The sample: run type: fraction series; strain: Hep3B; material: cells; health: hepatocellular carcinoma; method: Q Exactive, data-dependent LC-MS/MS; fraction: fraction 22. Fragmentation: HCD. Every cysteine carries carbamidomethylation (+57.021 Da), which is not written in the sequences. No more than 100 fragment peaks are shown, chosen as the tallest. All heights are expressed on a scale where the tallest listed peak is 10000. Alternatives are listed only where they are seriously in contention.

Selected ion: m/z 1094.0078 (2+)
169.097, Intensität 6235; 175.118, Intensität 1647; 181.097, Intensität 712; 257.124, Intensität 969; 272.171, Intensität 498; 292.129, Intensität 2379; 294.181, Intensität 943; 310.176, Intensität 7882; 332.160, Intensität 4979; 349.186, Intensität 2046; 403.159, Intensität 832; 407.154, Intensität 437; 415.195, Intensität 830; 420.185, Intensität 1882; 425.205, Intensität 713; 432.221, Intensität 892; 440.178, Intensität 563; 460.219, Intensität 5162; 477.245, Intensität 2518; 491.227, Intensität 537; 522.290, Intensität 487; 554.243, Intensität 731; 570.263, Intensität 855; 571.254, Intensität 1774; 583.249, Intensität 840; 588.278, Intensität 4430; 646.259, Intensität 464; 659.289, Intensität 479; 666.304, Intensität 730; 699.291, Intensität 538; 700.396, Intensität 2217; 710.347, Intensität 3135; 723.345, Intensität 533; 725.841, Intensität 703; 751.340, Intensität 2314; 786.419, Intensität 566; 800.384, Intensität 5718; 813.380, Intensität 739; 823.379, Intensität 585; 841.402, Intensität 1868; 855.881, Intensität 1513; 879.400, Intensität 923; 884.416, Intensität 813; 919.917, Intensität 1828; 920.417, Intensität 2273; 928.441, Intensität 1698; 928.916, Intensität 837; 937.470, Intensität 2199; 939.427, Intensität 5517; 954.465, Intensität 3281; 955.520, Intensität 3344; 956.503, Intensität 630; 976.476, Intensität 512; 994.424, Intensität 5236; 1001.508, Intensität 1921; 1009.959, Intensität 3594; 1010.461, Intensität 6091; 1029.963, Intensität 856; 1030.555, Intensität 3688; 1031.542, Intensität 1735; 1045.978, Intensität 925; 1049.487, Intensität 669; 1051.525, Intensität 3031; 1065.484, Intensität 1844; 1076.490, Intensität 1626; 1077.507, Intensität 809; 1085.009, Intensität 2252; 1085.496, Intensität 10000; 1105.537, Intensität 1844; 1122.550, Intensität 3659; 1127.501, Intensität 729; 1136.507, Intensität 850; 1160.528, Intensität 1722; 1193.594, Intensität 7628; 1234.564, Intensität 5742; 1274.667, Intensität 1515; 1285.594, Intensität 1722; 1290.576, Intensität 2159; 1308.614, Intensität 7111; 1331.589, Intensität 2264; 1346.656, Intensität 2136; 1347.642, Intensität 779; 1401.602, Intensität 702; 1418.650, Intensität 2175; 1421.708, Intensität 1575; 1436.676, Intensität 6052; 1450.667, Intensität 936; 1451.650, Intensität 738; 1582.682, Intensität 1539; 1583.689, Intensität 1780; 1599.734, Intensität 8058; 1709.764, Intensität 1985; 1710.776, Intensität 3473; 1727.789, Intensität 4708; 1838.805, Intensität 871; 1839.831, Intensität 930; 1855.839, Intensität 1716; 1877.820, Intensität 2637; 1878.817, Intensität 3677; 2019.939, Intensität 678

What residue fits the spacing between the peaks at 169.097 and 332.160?
The gap amounts to 163.063; the matching residue is tyrosine (Y) at residue mass 163.063.

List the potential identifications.
PAYQQYQDAANNLREDYK
P(correct): 99%
Competing matches: nothing close

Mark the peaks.
310.18: y2
425.21: y3
554.24: y4
710.35: y5
937.47: y7
1051.53: y8
1122.55: y9
1193.59: y10
1308.61: y11
1436.68: y12
1599.73: y13
800.38: y13++
1727.79: y14
1855.84: y15
928.44: y15++
1009.96: y16++
169.10: b2
332.16: b3
460.22: b4
588.28: b5
751.34: b6
879.40: b7
994.42: b8
1136.51: b10
1877.82: b16
939.43: b16++
1105.54: y9-NH3
1418.65: y12-H2O
1709.76: y14-H2O
1710.78: y14-NH3
855.88: y14-NH3++
1838.81: y15-NH3
919.92: y15-NH3++
570.26: b5-H2O
571.25: b5-NH3
432.22: a4
723.35: a6
1085.01: parent-H2O++
1085.50: parent-NH3++
257.12: internal-QQ
292.13: internal-YQ
407.15: internal-YQD
420.19: internal-YQQ
491.23: internal-AYQQ
583.25: internal-YQQY
920.42: y15-NH3++ isotope
1010.46: y16++ isotope
1878.82: b16 isotope